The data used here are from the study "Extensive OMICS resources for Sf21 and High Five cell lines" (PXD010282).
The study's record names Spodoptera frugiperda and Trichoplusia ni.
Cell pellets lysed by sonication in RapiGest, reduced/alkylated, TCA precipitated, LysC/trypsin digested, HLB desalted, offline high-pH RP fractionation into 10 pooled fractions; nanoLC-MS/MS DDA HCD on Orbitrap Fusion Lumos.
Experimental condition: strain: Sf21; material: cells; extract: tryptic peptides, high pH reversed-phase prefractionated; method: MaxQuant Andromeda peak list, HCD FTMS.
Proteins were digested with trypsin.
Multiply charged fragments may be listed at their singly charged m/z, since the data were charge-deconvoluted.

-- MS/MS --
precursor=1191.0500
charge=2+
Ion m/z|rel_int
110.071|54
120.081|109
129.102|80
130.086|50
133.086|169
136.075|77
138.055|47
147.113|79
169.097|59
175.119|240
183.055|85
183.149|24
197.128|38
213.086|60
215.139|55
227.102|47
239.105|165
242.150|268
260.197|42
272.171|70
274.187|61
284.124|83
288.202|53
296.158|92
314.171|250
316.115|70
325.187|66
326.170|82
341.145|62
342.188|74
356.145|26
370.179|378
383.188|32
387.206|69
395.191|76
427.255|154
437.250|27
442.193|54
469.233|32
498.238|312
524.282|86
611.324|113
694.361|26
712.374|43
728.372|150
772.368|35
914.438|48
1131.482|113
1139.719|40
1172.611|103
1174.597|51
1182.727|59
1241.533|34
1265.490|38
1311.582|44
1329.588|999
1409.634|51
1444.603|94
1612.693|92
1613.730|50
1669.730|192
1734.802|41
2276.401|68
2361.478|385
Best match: C[Pyro-carbamidomethyl]LLQLTGPADPTGC[Carbamidomethyl]GEGFSYVR
Confidence: 70%
Next best: none of these, probability 30%
Measured neutral mass: 2380.085 Da
Peak annotations: 120.081 = imm F, 136.075 = imm Y, 169.097 = int PA, 175.119 = y1, 197.128 = int LT-18, 213.086 = int DP, 215.139 = int LT, 242.150 = int LQ, 274.187 = y2, 284.124 = int PAD, 341.145 = int GPAD, 342.188 = a3, 370.179 = b3, 437.250 = y3, 498.238 = b4, 524.282 = y4, 611.324 = b5, 694.361 = b6-18, 712.374 = b6, 728.372 = y6, 914.438 = y8, 1131.482 = y10, 1311.582 = y12-18, 1329.588 = y12, 1444.603 = y13, 1612.693 = y15, 1669.730 = y16